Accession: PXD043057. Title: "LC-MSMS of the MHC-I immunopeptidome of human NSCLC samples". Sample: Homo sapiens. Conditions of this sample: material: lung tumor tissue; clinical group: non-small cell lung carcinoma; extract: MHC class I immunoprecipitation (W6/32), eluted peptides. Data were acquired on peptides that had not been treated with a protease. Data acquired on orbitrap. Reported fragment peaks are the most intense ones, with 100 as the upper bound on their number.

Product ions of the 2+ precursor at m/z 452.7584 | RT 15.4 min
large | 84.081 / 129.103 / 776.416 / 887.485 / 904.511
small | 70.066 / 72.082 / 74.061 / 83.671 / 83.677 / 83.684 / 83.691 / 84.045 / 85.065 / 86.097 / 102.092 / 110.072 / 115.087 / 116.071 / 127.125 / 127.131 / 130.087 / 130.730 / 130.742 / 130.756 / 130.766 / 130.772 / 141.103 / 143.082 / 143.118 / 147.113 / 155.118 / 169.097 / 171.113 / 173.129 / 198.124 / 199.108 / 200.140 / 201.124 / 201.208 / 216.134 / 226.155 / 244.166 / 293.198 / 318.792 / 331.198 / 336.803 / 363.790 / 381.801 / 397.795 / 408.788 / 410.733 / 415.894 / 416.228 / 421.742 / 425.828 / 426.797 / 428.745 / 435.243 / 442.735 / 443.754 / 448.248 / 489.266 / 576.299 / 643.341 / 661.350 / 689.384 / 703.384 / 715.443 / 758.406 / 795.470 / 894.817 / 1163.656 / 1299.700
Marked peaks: 147.113 (y_1 +K) | 244.166 (y_2 +P) | 331.198 (y_3 +S) | 489.266 (y_5 +GT) | 576.299 (y_6 +S) | 689.384 (y_7 +I) | 776.416 (y_8 +S) | 216.134 (b_2 +KS) | 661.350 (b_7) | 758.406 (b_8 +P) | 129.103 (y_1-H2O) | 130.087 (y_1-NH3) | 226.155 (y_2-H2O) | 198.124 (b_2-H2O) | 199.108 (b_2-NH3) | 643.341 (b_7-H2O) | 443.754 (prec-H2O++) | 904.511 (prec) | 70.066 (immonium P) | 74.061 (immonium T) | 84.081 (immonium K-NH3) | 86.097 (immonium L/I)
Best candidate: KSISGTSPK (99%)
Mods: none | Precursor mass error: -0.3 ppm | Matched intensity: 76% | Bond coverage: 7 of 8 | Taxon: Homo sapiens